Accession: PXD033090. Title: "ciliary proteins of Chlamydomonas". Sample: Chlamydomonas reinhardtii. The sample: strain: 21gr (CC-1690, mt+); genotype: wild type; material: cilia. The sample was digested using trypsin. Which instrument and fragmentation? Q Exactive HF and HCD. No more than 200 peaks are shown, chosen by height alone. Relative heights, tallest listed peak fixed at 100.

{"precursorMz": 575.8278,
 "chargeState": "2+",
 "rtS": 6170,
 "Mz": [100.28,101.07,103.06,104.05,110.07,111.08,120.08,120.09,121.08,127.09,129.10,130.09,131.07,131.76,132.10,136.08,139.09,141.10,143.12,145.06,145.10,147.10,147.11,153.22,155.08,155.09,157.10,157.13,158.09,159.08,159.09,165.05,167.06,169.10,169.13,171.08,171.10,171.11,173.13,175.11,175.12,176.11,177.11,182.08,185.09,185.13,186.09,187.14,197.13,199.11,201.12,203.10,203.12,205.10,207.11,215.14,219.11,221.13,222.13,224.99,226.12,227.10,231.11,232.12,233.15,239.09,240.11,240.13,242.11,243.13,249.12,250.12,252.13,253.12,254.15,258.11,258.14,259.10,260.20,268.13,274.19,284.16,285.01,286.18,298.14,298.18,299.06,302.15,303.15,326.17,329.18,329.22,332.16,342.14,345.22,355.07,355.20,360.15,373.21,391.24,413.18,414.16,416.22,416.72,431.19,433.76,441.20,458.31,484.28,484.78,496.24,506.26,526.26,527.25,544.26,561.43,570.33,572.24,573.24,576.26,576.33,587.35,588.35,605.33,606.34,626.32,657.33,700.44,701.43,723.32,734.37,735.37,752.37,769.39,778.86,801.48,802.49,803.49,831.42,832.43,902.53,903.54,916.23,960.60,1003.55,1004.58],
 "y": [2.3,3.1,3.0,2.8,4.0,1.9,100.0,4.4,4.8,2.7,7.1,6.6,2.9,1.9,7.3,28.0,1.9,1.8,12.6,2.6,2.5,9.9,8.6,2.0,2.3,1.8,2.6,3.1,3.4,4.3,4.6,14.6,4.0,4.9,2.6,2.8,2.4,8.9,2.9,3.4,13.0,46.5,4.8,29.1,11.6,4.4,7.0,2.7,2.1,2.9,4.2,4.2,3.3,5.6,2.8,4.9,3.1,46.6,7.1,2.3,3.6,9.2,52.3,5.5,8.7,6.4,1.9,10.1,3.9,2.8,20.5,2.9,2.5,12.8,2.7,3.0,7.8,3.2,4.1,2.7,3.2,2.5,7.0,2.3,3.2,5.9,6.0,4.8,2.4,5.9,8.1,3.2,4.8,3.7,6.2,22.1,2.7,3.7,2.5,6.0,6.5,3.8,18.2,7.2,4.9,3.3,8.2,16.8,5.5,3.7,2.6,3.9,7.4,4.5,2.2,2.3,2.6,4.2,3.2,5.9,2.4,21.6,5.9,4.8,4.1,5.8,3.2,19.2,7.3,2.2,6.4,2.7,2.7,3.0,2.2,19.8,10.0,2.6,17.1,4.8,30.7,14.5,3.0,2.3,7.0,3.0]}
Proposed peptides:
* FTTTLELAVR 99%
Modifications: none
Molecular formula: C52H87N13O16
Precursor error: +1.5 ppm
Matched intensity: 37%
Cleavages seen: 8 of 9
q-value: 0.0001
Precursor neutral mass: 1149.641 Da
Stretches of unproven order: F1-T2
Peaks accounted for: y(1) at 175.12, y(2) at 274.19, y(3) at 345.22, y(4) at 458.31, y(5) at 587.35, y(6) at 700.44, y(7) at 801.48, y(8) at 902.53, b(2) at 249.12, y(1)-NH3 at 158.09, y(5)-NH3 at 570.33, b(2)-H2O at 231.11, b(3)-H2O at 332.16, a(2) at 221.13, Imm-F at 120.08, Imm-F iso1 at 121.08, a(2) iso1 at 222.13, b(2)-H2O iso1 at 232.12, y(5) iso1 at 588.35, y(7) iso1 at 802.49, y(7) iso2 at 803.49, y(8) iso1 at 903.54
Likely also present: FTAPEVDMLK (2+), giving y(1) at 147.11, y(2) at 260.20, y(3) at 391.24, y(4) at 506.26, y(5) at 605.33, y(7) at 831.42